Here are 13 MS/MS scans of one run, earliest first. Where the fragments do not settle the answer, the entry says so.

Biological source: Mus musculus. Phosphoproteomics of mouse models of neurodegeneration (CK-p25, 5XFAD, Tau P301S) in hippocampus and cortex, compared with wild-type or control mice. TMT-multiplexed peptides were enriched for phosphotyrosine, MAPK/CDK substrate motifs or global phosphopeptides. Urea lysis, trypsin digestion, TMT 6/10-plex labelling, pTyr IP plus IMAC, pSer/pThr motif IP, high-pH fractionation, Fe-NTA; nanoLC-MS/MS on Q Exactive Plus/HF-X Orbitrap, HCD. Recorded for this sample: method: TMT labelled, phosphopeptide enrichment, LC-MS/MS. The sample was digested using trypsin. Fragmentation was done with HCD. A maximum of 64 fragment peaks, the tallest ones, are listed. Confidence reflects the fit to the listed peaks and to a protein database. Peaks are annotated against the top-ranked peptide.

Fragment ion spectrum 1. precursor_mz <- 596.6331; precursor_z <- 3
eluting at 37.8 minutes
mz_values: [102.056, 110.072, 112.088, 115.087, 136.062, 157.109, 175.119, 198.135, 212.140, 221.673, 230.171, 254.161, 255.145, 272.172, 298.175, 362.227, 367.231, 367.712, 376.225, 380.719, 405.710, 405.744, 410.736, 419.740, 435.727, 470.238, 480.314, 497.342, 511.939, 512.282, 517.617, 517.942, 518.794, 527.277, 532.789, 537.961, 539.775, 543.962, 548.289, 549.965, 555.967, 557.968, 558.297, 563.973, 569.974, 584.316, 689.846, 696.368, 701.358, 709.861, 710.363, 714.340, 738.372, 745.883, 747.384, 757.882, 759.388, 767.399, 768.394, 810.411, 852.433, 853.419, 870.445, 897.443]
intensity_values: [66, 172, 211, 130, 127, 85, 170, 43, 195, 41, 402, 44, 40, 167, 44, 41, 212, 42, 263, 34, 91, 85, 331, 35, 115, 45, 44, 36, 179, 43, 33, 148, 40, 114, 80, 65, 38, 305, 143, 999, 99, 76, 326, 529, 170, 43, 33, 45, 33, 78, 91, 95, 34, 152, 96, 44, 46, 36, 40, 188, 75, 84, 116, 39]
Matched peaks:
ion	m/z
y1+ +R	175.119
y2+ +P	272.172
y7+	870.445
y7++	435.727
b1+ +[TMT6plex]-H	367.231
b2+ +L	480.314
b3++ +D	298.175
b4++ +R	376.225
y1-H2O+	157.109
y2-H2O+	254.161
y2-NH3+	255.145
y7-H2O+	852.433
y7-NH3+	853.419
y8-H3PO4++	470.238
y9-H3PO4++	548.289
b4-NH3++	367.712
b5-H3PO4++	410.736
precursor-H3PO4+++	563.973
imm. E	102.056
imm. H	110.072
imm. R-NH3	112.088
whole tag	230.171
Call: [TMT6plex]-HLDRS[Phospho]PESERPR (confidence 98%)
Theoretical neutral mass: 1786.8679 Da; Order taken from the database: P6-R10

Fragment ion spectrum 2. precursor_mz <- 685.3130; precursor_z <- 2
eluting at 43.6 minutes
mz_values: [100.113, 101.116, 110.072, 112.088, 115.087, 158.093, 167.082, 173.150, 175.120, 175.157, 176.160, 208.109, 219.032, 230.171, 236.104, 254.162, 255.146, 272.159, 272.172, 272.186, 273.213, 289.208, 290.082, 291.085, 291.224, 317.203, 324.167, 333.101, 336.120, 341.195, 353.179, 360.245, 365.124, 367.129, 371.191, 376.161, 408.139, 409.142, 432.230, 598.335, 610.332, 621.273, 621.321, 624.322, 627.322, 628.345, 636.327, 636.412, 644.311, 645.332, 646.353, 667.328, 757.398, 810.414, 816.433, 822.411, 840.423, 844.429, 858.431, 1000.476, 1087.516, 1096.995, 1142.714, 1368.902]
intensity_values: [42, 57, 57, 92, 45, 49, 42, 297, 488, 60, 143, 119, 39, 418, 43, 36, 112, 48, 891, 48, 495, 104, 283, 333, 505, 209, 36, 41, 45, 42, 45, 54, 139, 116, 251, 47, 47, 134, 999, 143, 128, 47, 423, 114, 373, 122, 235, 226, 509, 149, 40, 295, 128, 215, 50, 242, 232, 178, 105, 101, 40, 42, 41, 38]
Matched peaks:
ion	m/z
y1+ +R	175.120
y2+ +P	272.172
b1+ +[TMT6plex]-S	317.203
b2+ +D	432.230
b4+ +PD	644.311
b5+ +L	757.398
b6+ +S	844.429
y1-NH3+	158.093
y2-H2O+	254.162
y2-NH3+	255.146
y3-H3PO4+	341.195
y6-H3PO4+	628.345
y8-H3PO4+	840.423
b8-H3PO4+	1000.476
a1+	289.208
a6+	816.433
precursor-H3PO4++	636.327
imm. R-NH3	112.088
whole tag	230.171
Call: [TMT6plex]-SDPDLSSS[Phospho]PR (confidence 98%)
Theoretical neutral mass: 1368.6125 Da; Order taken from the database: P3-D4, S7-S8

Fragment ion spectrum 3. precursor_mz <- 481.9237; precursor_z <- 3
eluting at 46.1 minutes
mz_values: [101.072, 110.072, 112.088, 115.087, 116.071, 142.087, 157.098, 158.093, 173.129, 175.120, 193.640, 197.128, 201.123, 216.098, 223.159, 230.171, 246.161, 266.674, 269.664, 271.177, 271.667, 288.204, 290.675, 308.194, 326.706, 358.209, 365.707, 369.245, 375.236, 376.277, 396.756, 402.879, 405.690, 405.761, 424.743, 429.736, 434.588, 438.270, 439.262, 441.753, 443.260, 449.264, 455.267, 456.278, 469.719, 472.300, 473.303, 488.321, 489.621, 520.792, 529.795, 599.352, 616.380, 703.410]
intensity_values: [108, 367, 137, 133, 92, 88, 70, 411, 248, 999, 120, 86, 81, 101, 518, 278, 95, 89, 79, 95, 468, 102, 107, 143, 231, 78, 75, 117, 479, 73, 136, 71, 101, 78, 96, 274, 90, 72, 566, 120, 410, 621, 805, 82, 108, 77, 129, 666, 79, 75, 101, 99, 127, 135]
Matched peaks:
ion	m/z
y1+ +R	175.120
y2+ +L	288.204
y3+ +S	375.236
y4+ +I	488.321
y5+ +Q	616.380
y6+ +S	703.410
b1++ +[TMT6plex]-R	193.640
b2+ +S	473.303
y1-NH3+	158.093
y2-NH3+	271.177
y3-NH3+	358.209
y5-NH3+	599.352
b2-NH3+	456.278
b3-H3PO4++	271.667
b5-H3PO4++	365.707
b5-H2O++	405.690
b6-H3PO4++	429.736
b6-H2O++	469.719
b8-H3PO4++	529.795
precursor-H3PO4+++	449.264
internal IS-CO	173.129
internal IS	201.123
internal SQ	216.098
imm. Q	101.072
imm. R-NH3	112.088
whole tag	230.171
Call: [TMT6plex]-RSS[Phospho]TSQISLR (confidence 90%)
Theoretical neutral mass: 1442.7445 Da; Order taken from the database: S3-T4

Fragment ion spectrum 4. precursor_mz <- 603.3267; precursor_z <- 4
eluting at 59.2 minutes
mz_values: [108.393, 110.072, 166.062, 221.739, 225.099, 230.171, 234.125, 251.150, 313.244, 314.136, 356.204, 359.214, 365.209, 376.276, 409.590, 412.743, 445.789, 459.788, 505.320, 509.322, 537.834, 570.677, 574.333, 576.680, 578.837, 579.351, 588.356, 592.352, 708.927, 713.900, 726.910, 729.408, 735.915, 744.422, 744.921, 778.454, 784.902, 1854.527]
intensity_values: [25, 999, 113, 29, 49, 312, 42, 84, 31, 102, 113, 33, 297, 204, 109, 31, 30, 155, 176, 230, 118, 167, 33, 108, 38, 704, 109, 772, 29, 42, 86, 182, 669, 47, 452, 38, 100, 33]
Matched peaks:
ion	m/z
y1+ +K[TMT6plex]	376.276
y2+ +E	505.320
y3+ +S	592.352
y4+ +H	729.408
y4++	365.209
b1+ +[TMT6plex]-E	359.214
b4++ +TTK[TMT6plex]	459.788
b5++ +V	509.322
b6++ +G	537.834
b10++	784.902
y4-H2O++	356.204
y5-H2O++	412.743
b7-H3PO4++	579.351
b10-H3PO4++	735.915
precursor-H3PO4++++	578.837
internal HS	225.099
internal IH	251.150
internal PTD	314.136
imm. H	110.072
whole tag	230.171
Call: [TMT6plex]-ETTK[TMT6plex]VGT[Phospho]PTDIHSEK[TMT6plex] (confidence 80%); else [TMT6plex]-ETTK[TMT6plex]VGTPT[Phospho]DIHSEK[TMT6plex] (confidence 20%)

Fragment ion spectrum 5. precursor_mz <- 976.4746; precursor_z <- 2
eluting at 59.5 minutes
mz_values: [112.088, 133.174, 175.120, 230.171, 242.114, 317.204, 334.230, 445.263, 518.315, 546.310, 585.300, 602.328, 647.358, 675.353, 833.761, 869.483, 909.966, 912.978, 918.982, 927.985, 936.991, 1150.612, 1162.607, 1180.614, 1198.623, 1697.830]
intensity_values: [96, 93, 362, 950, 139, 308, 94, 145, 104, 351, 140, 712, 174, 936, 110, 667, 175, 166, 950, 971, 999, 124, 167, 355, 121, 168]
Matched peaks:
ion	m/z
y1+ +R	175.120
y6+	602.328
y9+ +PGI	869.483
b1+ +[TMT6plex]-S	317.204
b2+ +Q	445.263
b3+ +T	546.310
b4+ +E	675.353
y6-NH3+	585.300
a3+	518.315
a4+	647.358
internal PGS	242.114
imm. R-NH3	112.088
whole tag	230.171
Call: [TMT6plex]-SQTEPGSS[Phospho]PGIPSGVSR (confidence 70%); else [TMT6plex]-SQTEPGS[Phospho]SPGIPSGVSR (confidence 15%)

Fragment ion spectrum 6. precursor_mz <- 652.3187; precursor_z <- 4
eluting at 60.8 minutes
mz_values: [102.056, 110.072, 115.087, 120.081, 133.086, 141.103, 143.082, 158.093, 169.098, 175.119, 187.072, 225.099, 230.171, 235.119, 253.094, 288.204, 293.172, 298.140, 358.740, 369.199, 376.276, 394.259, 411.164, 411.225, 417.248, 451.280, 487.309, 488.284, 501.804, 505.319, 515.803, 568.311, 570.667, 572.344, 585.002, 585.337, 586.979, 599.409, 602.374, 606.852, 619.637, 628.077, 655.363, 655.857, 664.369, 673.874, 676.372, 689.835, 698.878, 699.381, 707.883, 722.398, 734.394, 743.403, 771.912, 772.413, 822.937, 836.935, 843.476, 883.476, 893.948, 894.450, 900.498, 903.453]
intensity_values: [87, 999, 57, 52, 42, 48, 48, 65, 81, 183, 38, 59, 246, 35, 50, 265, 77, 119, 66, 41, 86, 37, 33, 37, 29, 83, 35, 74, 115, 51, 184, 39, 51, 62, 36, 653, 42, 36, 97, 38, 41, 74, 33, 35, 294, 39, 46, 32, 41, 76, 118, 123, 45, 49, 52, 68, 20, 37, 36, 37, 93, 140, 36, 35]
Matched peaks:
ion	m/z
y1+ +R	175.119
y2+ +L	288.204
y3+ +E	417.248
y4+ +A	488.284
y5+ +P	585.337
y5++	293.172
y6+ +H	722.398
b2++ +[TMT6plex]-K[TMT6plex]E	358.740
b3++ +A	394.259
b4++ +N	451.280
b5++ +E	515.803
b6++ +L	572.344
y1-NH3+	158.093
y5-NH3+	568.311
b7-H3PO4++	606.852
b8-H3PO4++	664.369
b9-H3PO4++	707.883
b10-H3PO4++	743.403
b11-H3PO4++	771.912
b13-H3PO4++	893.948
internal PA-CO	141.103
internal PA	169.098
internal GE	187.072
internal DH-CO	225.099
internal HP	235.119
internal DH	253.094
internal PAE	298.140
internal PAEL	411.225
imm. E	102.056
imm. H	110.072
whole tag	230.171
b11-H3PO4++ isotope	772.413
b13-H3PO4++ isotope	894.450
Call: [TMT6plex]-K[TMT6plex]EANELS[Phospho]DSAGEDHPAELR (confidence 95%)
Theoretical neutral mass: 2605.2427 Da; Order taken from the database: K1-E2, S7-D13

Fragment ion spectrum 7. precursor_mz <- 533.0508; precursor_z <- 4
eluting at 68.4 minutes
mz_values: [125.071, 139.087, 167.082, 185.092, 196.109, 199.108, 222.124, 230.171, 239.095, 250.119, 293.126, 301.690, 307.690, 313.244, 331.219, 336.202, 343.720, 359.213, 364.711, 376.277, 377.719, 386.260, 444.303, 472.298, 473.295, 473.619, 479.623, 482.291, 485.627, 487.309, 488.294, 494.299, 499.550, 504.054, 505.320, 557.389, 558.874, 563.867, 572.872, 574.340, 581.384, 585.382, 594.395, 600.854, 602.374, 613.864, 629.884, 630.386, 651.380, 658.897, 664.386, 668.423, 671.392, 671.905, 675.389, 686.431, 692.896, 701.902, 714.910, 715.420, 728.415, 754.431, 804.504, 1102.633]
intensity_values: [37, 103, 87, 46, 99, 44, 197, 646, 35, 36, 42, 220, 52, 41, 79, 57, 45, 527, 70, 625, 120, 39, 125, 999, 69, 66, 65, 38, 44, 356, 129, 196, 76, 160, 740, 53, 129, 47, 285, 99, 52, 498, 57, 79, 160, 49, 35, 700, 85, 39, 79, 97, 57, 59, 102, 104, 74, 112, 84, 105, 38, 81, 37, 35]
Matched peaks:
ion	m/z
y1+ +K[TMT6plex]	376.277
y2+ +E	505.320
y3+ +P	602.374
y3++	301.690
b1+ +[TMT6plex]-E	359.213
b2+ +L	472.298
b3+ +I	585.382
b4+ +T	686.431
b6++ +TK[TMT6plex]	572.872
b7++ +D	630.386
y2-H2O+	487.309
y2-NH3+	488.294
y4-H3PO4+	671.392
y4-H3PO4++	336.202
b4-H2O+	668.423
b6-H2O++	563.867
b8-H2O++	671.905
b9-H3PO4++	715.420
a1+	331.219
a2+	444.303
a3+	557.389
internal K[TMT6plex]D	473.295
internal TK[TMT6plex]D	574.340
internal TTK[TMT6plex]D	675.389
whole tag	230.171
Call: [TMT6plex]-ELITTK[TMT6plex]DTS[Phospho]PEK[TMT6plex] (confidence 90%); else [TMT6plex]-ELITTK[TMT6plex]DT[Phospho]SPEK[TMT6plex] (confidence 5%)
Theoretical neutral mass: 2128.1637 Da; Order taken from the database: T5-K6, T8-S9

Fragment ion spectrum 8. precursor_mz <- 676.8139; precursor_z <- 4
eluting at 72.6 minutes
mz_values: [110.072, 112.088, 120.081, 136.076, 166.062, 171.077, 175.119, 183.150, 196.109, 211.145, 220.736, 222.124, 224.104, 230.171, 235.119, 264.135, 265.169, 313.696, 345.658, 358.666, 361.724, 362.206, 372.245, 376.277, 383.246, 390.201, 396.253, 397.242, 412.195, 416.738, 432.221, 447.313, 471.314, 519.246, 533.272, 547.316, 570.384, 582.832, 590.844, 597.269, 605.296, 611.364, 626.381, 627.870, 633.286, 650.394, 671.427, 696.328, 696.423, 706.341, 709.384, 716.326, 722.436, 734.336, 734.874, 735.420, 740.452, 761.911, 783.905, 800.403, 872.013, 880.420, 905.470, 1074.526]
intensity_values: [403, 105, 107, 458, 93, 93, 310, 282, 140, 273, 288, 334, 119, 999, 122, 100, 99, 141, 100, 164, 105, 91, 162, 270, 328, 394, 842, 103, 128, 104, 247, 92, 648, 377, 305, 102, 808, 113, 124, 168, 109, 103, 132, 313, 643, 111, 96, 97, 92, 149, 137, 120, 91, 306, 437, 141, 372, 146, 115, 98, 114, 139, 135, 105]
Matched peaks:
ion	m/z
y1+ +R	175.119
y5+	597.269
b1+ +[TMT6plex]-C[Carbamidomethyl]	390.201
b2+ +E	519.246
b3+ +N	633.286
b4+ +T	734.336
y4-CH4SO+	432.221
y5-CH4SO+	533.272
y6-CH4SO+	696.328
y8-CH4SO+	880.420
y10-CH4SO+	1074.526
b4-H2O+	716.326
b11-H3PO4++	734.874
a1+	362.206
a3+	605.296
a4+	706.341
imm. R-NH3	112.088
imm. Y	136.076
whole tag	230.171
Call: [TMT6plex]-C[Carbamidomethyl]ENTPLIGRES[Phospho]PPPSYTSSM[Oxidation]R (confidence 50%); else [TMT6plex]-C[Carbamidomethyl]ENT[Phospho]PLIGRESPPPSYTSSM[Oxidation]R (confidence 30%); else [TMT6plex]-C[Carbamidomethyl]ENTPLIGRESPPPSY[Phospho]TSSM[Oxidation]R (confidence 5%); else something else (confidence 15%)

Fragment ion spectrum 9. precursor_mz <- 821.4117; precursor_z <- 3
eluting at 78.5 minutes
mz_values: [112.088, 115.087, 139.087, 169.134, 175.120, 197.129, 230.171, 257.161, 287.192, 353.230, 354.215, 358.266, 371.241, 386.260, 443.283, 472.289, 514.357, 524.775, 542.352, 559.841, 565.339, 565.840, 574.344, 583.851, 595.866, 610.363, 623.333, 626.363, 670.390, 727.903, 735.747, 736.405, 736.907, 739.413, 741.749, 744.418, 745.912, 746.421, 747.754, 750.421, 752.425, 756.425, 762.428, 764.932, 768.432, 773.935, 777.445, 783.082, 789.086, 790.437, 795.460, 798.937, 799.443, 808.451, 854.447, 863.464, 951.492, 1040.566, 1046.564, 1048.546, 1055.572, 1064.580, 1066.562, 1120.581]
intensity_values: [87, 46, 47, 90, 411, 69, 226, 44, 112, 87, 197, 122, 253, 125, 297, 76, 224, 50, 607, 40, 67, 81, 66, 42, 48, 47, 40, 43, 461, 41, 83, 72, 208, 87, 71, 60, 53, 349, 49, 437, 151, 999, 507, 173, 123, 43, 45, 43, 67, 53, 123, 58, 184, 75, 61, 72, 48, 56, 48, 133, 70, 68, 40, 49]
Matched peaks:
ion	m/z
y1+ +R	175.120
y3+ +PV	371.241
y4+ +T	472.289
y6+ +PT	670.390
b1+ +[TMT6plex]-G	287.192
b2+ +V	386.260
b3+ +G	443.283
b4+ +V	542.352
b10++	623.333
y2-NH3+	257.161
y3-H2O+	353.230
y3-NH3+	354.215
y7-H3PO4+	739.413
y8-H3PO4+	854.447
y9-H3PO4+	951.492
y10-H3PO4+	1048.546
y10-H3PO4++	524.775
y14-H3PO4++	736.405
b7-H3PO4+	795.460
b10-H3PO4++	574.344
a2+	358.266
a4+	514.357
imm. R-NH3	112.088
whole tag	230.171
Call: [TMT6plex]-GVGVPSS[Phospho]PVRAPPDS[Phospho]PTTPVR (confidence 80%); else [TMT6plex]-GVGVPS[Phospho]SPVRAPPDS[Phospho]PTTPVR (confidence 20%)

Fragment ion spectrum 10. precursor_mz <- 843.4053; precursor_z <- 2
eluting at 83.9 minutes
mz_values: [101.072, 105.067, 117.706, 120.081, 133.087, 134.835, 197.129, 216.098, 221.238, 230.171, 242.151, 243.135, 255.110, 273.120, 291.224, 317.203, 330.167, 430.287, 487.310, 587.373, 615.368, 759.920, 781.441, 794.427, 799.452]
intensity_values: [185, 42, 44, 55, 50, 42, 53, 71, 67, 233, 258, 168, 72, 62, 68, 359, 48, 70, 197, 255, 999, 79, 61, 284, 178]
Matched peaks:
ion	m/z
b1+ +[TMT6plex]-S	317.203
b2+ +L	430.287
b3+ +G	487.310
b4+ +Q	615.368
b6+ +PS	799.452
y2-H2O+	242.151
y2-NH3+	243.135
y3-NH3+	330.167
b6-H2O+	781.441
a4+	587.373
internal SQ	216.098
internal GSQ-H2O	255.110
internal GSQ	273.120
imm. Q	101.072
whole tag	230.171
Call: [TMT6plex]-SLGQPSSS[Phospho]TAGGSQL (confidence 40%); else [TMT6plex]-SLGQPSS[Phospho]STAGGSQL (confidence 25%); else [TMT6plex]-SLGQPSSST[Phospho]AGGSQL (confidence 15%); else [TMT6plex]-SLGQPSSSTAGGS[Phospho]QL (confidence 10%); else something else (confidence 10%)

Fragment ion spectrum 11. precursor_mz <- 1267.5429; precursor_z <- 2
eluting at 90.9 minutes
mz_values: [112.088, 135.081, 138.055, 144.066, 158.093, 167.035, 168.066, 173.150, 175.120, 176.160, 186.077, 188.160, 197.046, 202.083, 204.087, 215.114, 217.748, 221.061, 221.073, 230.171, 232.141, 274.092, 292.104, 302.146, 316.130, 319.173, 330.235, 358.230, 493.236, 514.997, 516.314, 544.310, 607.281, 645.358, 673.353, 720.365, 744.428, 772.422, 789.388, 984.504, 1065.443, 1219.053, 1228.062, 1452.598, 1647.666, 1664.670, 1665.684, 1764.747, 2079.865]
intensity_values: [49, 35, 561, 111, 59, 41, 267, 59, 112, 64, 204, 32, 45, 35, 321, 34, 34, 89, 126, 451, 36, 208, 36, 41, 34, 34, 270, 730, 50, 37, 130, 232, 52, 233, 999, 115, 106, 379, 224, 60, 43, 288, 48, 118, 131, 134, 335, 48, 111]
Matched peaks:
ion	m/z
y1+ +R	175.120
y2+ +G	232.141
y3+ +S	319.173
y5+ +SS	493.236
y6+ +N	607.281
y7+ +L	720.365
b1+ +[TMT6plex]-Q	358.230
b2+ +W	544.310
b3+ +E	673.353
b4+ +V	772.422
b6+ +PD	984.504
y1-NH3+	158.093
y2-NH3+	215.114
y3-NH3+	302.146
y8-H3PO4+	789.388
y14-H3PO4+	1452.598
a1+	330.235
a2+	516.314
a3+	645.358
a4+	744.428
internal NS	202.083
internal WE	316.130
imm. R-NH3	112.088
whole tag	230.171
Call: [TMT6plex]-QWEVPDTASEC[Carbamidomethyl]DS[Phospho]LNSSSGR (confidence 90%)
Theoretical neutral mass: 2533.0631 Da; Order taken from the database: P5-D6, T7-S13

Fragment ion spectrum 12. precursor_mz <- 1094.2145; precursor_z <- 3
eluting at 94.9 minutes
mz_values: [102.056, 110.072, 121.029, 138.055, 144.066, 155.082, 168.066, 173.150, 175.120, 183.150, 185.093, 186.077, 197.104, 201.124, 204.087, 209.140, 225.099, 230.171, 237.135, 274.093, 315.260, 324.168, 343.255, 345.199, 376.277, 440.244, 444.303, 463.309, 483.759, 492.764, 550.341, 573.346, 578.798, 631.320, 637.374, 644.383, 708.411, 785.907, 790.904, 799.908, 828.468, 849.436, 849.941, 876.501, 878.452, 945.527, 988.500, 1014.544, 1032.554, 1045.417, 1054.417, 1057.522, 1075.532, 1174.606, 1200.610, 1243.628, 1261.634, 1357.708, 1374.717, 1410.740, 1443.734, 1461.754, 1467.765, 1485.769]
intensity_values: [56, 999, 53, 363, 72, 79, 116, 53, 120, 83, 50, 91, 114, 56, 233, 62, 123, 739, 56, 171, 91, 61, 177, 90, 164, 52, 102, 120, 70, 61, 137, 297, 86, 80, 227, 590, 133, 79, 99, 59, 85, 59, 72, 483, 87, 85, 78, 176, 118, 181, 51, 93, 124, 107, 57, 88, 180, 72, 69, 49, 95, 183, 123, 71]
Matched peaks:
ion	m/z
y1+ +K[TMT6plex]	376.277
y2+ +S	463.309
y3+ +S	550.341
y4+ +S	637.374
y5+ +A	708.411
y7+ +PA	876.501
b1+ +[TMT6plex]-L	343.255
b2+ +T	444.303
b3+ +E	573.346
b4+ +A	644.383
b6+ +PS	828.468
b7+ +C[Carbamidomethyl]	988.500
b8+ +S	1075.532
b9+ +V	1174.606
b10+ +S	1261.634
b11+ +I	1374.717
b12+ +S	1461.754
b13++ +H	799.908
b14++ +V	849.436
y8-H3PO4+	945.527
y9-H3PO4+	1032.554
y14-H3PO4+	1485.769
b8-H2O+	1057.522
b10-H2O+	1243.628
b12-H2O+	1443.734
b13-H2O++	790.904
a1+	315.260
internal GP	155.082
internal PS	185.093
internal SH-CO	197.104
internal SI	201.124
internal HV-CO	209.140
internal SH	225.099
internal HV	237.135
internal SHV	324.168
imm. E	102.056
imm. H	110.072
whole tag	230.171
b14++ isotope	849.941
Call: [TMT6plex]-LTEAPSC[Carbamidomethyl]SVSISHVGPIADSS[Phospho]PAASSSK[TMT6plex] (confidence 95%); else [TMT6plex]-LTEAPSC[Carbamidomethyl]SVSISHVGPIADS[Phospho]SPAASSSK[TMT6plex] (confidence 5%)
Theoretical neutral mass: 3279.6100 Da; Order taken from the database: P5-S6, G15-S21, P22-A23

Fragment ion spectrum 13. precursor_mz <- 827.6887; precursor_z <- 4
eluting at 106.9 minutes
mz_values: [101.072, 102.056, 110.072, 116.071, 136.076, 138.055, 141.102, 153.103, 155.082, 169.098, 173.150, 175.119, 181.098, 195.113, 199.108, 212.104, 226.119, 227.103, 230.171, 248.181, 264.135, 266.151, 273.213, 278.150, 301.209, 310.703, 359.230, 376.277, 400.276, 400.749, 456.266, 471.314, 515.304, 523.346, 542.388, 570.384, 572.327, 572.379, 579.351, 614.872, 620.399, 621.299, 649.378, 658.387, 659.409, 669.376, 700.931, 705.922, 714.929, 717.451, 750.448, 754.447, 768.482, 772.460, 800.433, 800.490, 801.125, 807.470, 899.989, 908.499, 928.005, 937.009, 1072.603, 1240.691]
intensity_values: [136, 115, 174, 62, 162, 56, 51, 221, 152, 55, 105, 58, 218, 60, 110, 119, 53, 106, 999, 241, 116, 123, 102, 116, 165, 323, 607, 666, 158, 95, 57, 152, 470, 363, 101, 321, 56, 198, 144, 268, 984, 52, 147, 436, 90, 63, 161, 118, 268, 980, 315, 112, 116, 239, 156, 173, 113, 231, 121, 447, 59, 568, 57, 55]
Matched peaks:
ion	m/z
y1+ +K[TMT6plex]	376.277
y2+ +F	523.346
y3+ +P	620.399
y3++	310.703
y4+ +P	717.451
y4++	359.230
b1+ +[TMT6plex]-A	301.209
b2+ +V	400.276
b3+ +D	515.304
b4+ +G	572.327
b6+ +LD	800.433
b7++ +K[TMT6plex]	579.351
b8++ +A	614.872
b9++ +S	658.387
b10++ +I	714.929
b11++ +A	750.448
b12++ +N	807.470
b14++ +SD	908.499
b15++ +G	937.009
y5-H3PO4+	800.490
y5-H3PO4++	400.749
y8-H3PO4+	1072.603
y10-H3PO4+	1240.691
y11-H3PO4++	669.376
b9-H2O++	649.378
b10-H2O++	705.922
b14-NH3++	899.989
b15-H2O++	928.005
a1+	273.213
internal PA-CO	141.102
internal GP	155.082
internal PA	169.098
internal PP	195.113
internal PAG	226.119
internal PPA	266.151
imm. Q	101.072
whole tag	230.171
Call: [TMT6plex]-AVDGLDK[TMT6plex]ASIANSDGPPAGSQT[Phospho]PPFK[TMT6plex] (confidence 98%)
Theoretical neutral mass: 3306.7106 Da; Order taken from the database: L5-D6, S13-D14, P16-T22